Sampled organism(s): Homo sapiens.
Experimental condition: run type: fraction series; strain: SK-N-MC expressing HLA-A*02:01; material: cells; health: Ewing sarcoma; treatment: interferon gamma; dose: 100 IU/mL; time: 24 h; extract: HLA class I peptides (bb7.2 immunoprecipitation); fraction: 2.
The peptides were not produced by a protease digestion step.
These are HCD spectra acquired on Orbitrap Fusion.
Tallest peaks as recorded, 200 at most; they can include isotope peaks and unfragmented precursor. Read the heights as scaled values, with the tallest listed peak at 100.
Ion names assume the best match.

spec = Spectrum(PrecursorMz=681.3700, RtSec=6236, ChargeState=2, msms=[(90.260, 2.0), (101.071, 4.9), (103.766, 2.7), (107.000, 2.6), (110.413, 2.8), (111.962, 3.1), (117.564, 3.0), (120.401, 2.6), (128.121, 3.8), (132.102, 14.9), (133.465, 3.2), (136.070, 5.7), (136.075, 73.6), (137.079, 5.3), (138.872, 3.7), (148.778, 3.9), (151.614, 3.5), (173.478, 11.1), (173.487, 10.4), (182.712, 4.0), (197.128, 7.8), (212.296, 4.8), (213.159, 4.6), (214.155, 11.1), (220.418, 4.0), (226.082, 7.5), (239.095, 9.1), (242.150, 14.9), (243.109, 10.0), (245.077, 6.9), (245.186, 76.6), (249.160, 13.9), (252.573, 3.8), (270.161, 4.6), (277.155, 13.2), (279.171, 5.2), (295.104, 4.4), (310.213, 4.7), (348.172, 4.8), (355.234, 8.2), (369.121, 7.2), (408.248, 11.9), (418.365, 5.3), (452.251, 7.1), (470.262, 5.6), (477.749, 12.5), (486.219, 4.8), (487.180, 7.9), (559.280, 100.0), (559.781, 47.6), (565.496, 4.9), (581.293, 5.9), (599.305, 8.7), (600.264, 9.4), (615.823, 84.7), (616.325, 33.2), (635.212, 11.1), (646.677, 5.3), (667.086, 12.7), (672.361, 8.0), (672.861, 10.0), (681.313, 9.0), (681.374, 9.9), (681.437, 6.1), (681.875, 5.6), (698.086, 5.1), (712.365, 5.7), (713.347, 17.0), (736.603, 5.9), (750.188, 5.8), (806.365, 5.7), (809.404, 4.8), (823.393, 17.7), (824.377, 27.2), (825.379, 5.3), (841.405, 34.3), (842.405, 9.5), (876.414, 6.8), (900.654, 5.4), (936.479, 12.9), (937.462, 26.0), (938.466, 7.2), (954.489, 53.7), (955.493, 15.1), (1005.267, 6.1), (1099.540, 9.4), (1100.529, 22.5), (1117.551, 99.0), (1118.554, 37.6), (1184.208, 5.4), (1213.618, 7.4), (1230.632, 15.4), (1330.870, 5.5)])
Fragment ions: 101.071 = a(1), 132.102 = y(1), 136.075 = immonium Y, 137.079 = immonium Y+i, 214.155 = a(2), 242.150 = b(2), 243.109 = internal NQ, 245.077 = internal DE, 245.186 = y(2), 249.160 = internal LY-CO, 277.155 = internal LY, 355.234 = b(3), 408.248 = y(3), 452.251 = b(4)-H2O, 470.262 = b(4), 487.180 = internal DENQ, 581.293 = b(5)-H2O, 599.305 = b(5), 672.361 = p-H2O^2, 672.861 = p-NH3^2, 681.374 = p^2, 681.875 = p^2+i, 713.347 = b(6), 823.393 = b(7)-H2O, 824.377 = b(7)-NH3, 825.379 = b(7)-NH3+i, 841.405 = b(7), 842.405 = b(7)+i, 936.479 = b(8)-H2O, 937.462 = b(8)-NH3, 938.466 = b(8)-NH3+i, 954.489 = b(8), 955.493 = b(8)+i, 1099.540 = b(9)-H2O, 1100.529 = b(9)-NH3, 1117.551 = b(9), 1118.554 = b(9)+i, 1213.618 = b(10)-NH3, 1230.632 = b(10)
Proposed sequence: QLIDENQLYLI 99%
PTMs: none
Molecular formula: C62H100N14O20
Calculated mass: 1360.7238 Da
Matched intensity: 58%
Protein's organism: Homo sapiens
Precursor neutral mass: 1360.725 Da
Stretches of unproven order: Q1-L2